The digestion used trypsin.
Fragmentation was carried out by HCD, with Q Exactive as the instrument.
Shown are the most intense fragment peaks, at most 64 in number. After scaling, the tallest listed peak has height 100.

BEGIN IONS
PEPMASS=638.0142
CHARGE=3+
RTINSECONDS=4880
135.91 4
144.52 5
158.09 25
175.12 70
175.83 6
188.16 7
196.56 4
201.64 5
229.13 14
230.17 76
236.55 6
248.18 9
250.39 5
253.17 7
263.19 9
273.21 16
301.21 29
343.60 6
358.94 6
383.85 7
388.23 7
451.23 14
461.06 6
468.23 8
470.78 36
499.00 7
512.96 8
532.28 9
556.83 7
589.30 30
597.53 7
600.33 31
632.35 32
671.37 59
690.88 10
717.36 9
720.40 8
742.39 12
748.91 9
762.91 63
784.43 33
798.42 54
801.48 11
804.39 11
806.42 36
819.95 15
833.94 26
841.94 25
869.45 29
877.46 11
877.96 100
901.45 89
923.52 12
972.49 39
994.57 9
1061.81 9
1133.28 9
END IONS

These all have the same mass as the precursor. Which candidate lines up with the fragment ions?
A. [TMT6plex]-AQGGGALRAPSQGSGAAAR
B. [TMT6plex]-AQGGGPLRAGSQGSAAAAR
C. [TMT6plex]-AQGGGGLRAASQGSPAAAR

Select A ([TMT6plex]-AQGGGALRAPSQGSGAAAR). Matching b and y ions: 19 for A, 10 for B and 10 for C.

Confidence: 0.99
Interpreted peaks:
175.12  y1
388.23  y4
532.28  y6
589.30  y7
717.36  y8
804.39  y9
901.45  y10
451.23  y10++
972.49  y11
742.39  y17++
806.42  y18++
301.21  b1
600.33  b5
671.37  b6
470.78  b8++
690.88  b13++
762.91  b15++
798.42  b16++
833.94  b17++
158.09  y1-NH3
229.13  y2-NH3
923.52  b8-NH3
994.57  b9-NH3
273.21  a1
632.35  p-NH3+++
230.17  intact tag